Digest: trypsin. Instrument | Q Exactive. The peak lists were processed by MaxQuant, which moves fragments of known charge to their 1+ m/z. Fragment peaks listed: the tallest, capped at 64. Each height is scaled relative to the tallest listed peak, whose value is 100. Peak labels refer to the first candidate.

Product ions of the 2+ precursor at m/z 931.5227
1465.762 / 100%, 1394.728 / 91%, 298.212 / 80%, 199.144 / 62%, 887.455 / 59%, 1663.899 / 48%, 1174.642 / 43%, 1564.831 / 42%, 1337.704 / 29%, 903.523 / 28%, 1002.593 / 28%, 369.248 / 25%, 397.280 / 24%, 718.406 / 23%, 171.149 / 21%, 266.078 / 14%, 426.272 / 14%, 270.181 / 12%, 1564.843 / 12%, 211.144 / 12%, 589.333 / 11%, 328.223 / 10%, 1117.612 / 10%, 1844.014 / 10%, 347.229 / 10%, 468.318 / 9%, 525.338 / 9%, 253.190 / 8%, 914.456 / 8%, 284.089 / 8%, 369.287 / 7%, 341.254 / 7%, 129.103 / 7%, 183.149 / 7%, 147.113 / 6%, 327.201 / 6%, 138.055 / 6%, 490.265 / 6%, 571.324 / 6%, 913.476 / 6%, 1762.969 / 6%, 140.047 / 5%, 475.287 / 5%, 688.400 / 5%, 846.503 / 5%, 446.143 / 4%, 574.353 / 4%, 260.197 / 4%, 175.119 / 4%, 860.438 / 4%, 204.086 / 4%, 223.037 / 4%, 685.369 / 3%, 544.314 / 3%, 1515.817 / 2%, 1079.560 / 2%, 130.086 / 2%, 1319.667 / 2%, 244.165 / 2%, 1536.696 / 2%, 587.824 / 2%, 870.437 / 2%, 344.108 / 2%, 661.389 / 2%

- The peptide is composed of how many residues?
  Peptide length = 19 residues.

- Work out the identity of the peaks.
  147.113: y1 +K | 260.197: y2 +L | 347.229: y3 +S | 475.287: y4 +Q | 574.353: y5 +V | 661.389: y6 +S | 718.406: y7 +G | 846.503: y8 +K | 903.523: y9 +G | 1002.593: y10 +V | 1117.612: y11 +D | 1174.642: y12 +G | 587.824: y12++ | 1337.704: y13 +Y | 1394.728: y14 +G | 1465.762: y15 +A | 1564.831: y16 +V | 1663.899: y17 +V | 1762.969: y18 +V | 199.144: b2 +VV | 298.212: b3 +V | 397.280: b4 +V | 468.318: b5 +A | 525.338: b6 +G | 688.400: b7 +Y | 1515.817: b16 | 129.103: y1-H2O | 130.086: y1-NH3 | 171.149: a2 | 369.287: a4 | 270.181: internal-VVA | 327.201: internal-VVAG | 369.248: internal-VVVA

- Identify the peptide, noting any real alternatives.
  VVVVAGYGDVGKGSVQSLK (near certain)

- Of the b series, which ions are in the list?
  b2, b3, b4, b5, b6, b7 and b16.

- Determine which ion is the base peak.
  The ion at m/z 1465.762 is y15, corresponding to the last 15 residues (AGYGDVGKGSVQSLK), charge 1+.